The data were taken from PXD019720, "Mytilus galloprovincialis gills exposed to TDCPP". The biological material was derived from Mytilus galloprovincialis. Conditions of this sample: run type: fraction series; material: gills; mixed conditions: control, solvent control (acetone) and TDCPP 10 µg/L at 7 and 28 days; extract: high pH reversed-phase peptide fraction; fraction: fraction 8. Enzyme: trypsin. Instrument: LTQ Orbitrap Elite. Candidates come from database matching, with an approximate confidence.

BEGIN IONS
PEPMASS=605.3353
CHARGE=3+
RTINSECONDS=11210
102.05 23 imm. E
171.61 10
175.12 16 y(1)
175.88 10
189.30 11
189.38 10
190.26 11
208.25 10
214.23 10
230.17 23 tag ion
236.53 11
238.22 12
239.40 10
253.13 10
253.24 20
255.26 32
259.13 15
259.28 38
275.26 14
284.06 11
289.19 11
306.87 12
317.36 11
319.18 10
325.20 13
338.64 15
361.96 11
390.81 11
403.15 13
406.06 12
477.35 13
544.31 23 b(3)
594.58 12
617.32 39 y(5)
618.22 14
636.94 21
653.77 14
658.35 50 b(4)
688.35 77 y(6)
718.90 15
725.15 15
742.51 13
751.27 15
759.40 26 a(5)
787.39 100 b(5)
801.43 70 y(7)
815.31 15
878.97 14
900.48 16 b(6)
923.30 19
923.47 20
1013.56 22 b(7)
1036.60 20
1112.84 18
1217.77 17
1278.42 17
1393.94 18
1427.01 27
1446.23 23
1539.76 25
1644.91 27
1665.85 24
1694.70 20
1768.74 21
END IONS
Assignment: (+229.16)-AGWNELLIAAFSHR
P(correct): 99%
Molecular formula: C81[13C]4H129N22[15N]O21 | Calculated mass: 1812.9838 Da | Precursor error: +0.2 ppm | Matched intensity: 37% | Bonds covered: 8 of 13 | Protein match: Retinoid X receptor alpha (MGAL_10B092503, A0A8B6BRQ6) | Position in protein: 282-295 | Order taken from the database: A1-W3, A10-H13